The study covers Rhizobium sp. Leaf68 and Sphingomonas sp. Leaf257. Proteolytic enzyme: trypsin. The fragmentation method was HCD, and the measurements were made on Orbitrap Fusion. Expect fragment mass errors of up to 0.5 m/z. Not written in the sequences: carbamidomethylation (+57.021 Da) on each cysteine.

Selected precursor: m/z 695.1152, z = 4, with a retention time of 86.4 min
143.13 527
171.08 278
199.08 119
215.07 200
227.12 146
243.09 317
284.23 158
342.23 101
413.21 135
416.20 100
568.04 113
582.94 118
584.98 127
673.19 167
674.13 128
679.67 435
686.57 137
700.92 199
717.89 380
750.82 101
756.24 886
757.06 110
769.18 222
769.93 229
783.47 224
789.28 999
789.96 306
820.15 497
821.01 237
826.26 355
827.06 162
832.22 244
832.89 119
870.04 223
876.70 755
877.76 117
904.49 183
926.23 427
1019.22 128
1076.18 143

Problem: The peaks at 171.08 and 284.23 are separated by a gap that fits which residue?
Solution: The separation is 113.15, consistent with leucine or isoleucine (L/I) at residue mass 113.08.

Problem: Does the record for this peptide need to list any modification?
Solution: Negative.

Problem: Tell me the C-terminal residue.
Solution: The residue is arginine (R).

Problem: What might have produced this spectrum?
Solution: AVLEVDDGQVLTHAELAQAMGAAVGRR
Match confidence: very strong

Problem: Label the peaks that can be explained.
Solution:
- 143.13: a2+
- 171.08: b2+
- 284.23: b3+
- 413.21: b4+
- 584.98: y17+++
- 679.67: y20+++
- 686.57: y7+
- 700.92: y14++
- 717.89: y21+++
- 756.24: y22+++
- 789.28: b15++ or y23+++
- 820.15: y16++
- 832.22: y24+++
- 870.04: y25+++
- 876.70: y17++
- 926.23: y18++
- 1076.18: y21++

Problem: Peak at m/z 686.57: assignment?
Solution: At m/z 686.57: y7+, corresponding to the last 7 residues (GAAVGRR), charge 1+.

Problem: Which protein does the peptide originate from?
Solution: Epimerase (NS258_17035, A0A147J504, Sphingomonas sanguinis), residues 195 to 221 (other genes whose proteins hold it: 3).

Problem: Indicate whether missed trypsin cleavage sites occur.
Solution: Total missed: 1 (after R26).